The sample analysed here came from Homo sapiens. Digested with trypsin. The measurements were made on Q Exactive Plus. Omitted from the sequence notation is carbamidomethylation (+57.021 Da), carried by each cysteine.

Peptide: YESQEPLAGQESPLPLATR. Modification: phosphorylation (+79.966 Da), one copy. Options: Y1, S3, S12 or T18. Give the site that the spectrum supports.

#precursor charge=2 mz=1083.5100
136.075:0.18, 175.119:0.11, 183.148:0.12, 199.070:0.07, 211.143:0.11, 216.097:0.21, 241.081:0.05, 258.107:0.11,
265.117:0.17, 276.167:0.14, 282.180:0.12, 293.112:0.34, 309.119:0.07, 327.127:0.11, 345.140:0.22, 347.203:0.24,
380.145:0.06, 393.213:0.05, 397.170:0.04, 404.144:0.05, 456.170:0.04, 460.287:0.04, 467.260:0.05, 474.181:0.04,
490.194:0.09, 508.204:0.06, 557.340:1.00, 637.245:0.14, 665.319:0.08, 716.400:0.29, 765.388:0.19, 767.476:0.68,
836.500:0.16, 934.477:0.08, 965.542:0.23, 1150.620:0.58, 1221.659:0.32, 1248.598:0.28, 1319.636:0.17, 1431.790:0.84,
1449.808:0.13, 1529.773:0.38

The answer is S12, corresponding to YESQEPLAGQES(ph)PLPLATR. For y_3 at 347.203, y_5 at 557.340 and y_7 at 767.476, S12 gives a match and placement on T18 gives none. Placement on S12 fits y_14^2 at 765.388, y_11 at 1248.598 and y_14 at 1529.773; placement on S3 does not. The fragment evidence, b_2 at 293.112, y_11 at 1248.598 and y_14 at 1529.773, agrees with S12 but not with Y1.

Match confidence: near certain, 99%
Fragment annotation: 557.340 = y_5, 1431.790 = y_14-H3PO4, 767.476 = y_7, 1150.620 = y_11-H3PO4, 1529.773 = y_14, 293.112 = b_2, 1221.659 = y_12-H3PO4, 716.400 = y_14-H3PO4^2, 1248.598 = y_11, 347.203 = y_3, 965.542 = y_9-H3PO4, 345.140 = int(ESQ), 216.097 = int(SQ), 765.388 = y_14^2, 136.075 = immonium Y, 1319.636 = y_12, 265.117 = a_2, 836.500 = y_8-H3PO4, 637.245 = b_5, 276.167 = y_2, 183.148 = int(PL-CO), 282.180 = int(PLA), 175.119 = y_1, 327.127 = int(ESQ-H2O), 211.143 = int(PL), 258.107 = int(QE), 490.194 = b_4-H2O, 934.477 = y_8, 508.204 = b_4, 380.145 = b_3, 467.260 = int(PLAGQ), 460.287 = y_4, 474.181 = int(ESQE)